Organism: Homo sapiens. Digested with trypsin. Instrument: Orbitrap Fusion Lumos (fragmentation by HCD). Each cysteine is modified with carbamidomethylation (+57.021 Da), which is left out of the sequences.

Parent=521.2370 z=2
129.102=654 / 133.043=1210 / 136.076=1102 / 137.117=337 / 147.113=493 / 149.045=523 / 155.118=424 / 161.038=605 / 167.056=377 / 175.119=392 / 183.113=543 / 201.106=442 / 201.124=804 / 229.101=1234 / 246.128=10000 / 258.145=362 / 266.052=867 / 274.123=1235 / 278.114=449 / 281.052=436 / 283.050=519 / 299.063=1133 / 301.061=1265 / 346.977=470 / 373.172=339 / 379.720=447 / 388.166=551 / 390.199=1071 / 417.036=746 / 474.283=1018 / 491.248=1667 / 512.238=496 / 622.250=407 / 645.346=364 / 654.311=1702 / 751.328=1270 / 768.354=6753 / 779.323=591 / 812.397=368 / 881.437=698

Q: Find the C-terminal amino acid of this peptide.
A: K (lysine).

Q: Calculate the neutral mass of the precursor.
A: The expression (m/z − 1.00728) × 2 evaluates to 1040.459 Da.

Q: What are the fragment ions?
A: y1-H2O 129.102; a1 133.043; imm. Y 136.076; y1 147.113; y4++ 246.128; y2-H2O 258.145; b2 274.123; internal NY 278.114; y3-NH3 373.172; b3 388.166; y3 390.199; y4 491.248; precursor-H2O++ 512.238; y5 654.311; y6-NH3 751.328; y6 768.354; y7 881.437

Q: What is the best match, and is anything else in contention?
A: CINYTNEK
Posterior probability: 99%

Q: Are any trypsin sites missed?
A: Count: 0.

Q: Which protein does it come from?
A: Myosin-10 (MYH10, P35580), residues 475 to 482; number of other genes with the same peptide: 3.